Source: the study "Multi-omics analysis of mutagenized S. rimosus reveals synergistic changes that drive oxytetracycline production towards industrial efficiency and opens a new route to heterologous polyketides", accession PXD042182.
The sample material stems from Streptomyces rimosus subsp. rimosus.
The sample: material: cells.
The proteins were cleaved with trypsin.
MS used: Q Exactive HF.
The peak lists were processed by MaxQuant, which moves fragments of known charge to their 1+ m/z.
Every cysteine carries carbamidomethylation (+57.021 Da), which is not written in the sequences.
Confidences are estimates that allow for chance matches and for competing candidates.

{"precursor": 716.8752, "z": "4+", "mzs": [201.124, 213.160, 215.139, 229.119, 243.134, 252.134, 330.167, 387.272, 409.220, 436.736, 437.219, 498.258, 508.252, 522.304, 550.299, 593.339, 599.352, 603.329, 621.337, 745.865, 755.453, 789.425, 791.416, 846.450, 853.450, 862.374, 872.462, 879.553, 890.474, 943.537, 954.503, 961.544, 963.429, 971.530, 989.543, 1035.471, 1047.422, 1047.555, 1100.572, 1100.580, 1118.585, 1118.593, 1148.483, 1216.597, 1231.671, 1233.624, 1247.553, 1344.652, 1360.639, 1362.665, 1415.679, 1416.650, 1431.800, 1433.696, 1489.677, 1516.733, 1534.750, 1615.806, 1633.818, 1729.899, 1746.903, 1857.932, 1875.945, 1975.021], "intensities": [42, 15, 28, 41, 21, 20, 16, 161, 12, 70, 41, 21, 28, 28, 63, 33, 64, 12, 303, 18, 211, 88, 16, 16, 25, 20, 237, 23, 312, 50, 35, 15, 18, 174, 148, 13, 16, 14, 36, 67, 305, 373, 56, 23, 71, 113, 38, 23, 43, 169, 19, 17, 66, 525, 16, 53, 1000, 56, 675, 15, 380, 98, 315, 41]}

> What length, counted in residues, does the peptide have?
26 amino acid residues.

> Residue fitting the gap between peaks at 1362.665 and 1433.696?
The gap equals 71.031 and corresponds to alanine (A), which has a residue mass of 71.037.

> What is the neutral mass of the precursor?
2863.472 Da, from (m/z − 1.00728) × 4.

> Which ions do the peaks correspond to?
| m/z | ion |
|---|---|
| 387.27 | y3 |
| 599.35 | y5 |
| 755.45 | y6 |
| 971.53 | y8 |
| 1118.59 | y9 |
| 1233.62 | y10 |
| 1362.67 | y11 |
| 1433.70 | y12 |
| 1534.75 | y13 |
| 1633.82 | y14 |
| 1875.95 | y16 |
| 1975.02 | y17 |
| 437.22 | b4 |
| 550.30 | b5 |
| 621.34 | b6 |
| 789.43 | b8 |
| 890.47 | b9 |
| 989.54 | b10 |
| 1118.59 | b11 |
| 1231.67 | b12 |
| 1746.90 | b17 |
| 853.45 | y7-NH3 |
| 954.50 | y8-NH3 |
| 1100.58 | y9-H2O |
| 1216.60 | y10-NH3 |
| 1344.65 | y11-H2O |
| 1516.73 | y13-H2O |
| 1615.81 | y14-H2O |
| 1857.93 | y16-H2O |
| 603.33 | b6-H2O |
| 872.46 | b9-H2O |
| 436.74 | b9-H2O++ |
| 1100.57 | b11-H2O |
| 409.22 | a4 |
| 522.30 | a5 |
| 593.34 | a6 |
| 961.54 | a10 |
| 201.12 | int(TV) |
| 213.16 | int(LV) |
| 215.14 | int(EL-CO) |
| 229.12 | int(VE) |
| 243.13 | int(EL) |
| 330.17 | int(TVE) |
| 498.26 | int(PATVE) |

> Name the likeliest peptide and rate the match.
  LGEHLAPATVELVTAEDFTDRPDLVR (confident)

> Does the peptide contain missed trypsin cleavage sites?
There are none.

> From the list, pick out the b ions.
b4, b5, b6, b8, b9, b10, b11, b12 and b17.

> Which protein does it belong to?
Proline--tRNA ligase (proS1, A0ABY3YXE9), residues 308 to 333.

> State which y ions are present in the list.
y3, y5, y6, y8, y9, y10, y11, y12, y13, y14, y16 and y17.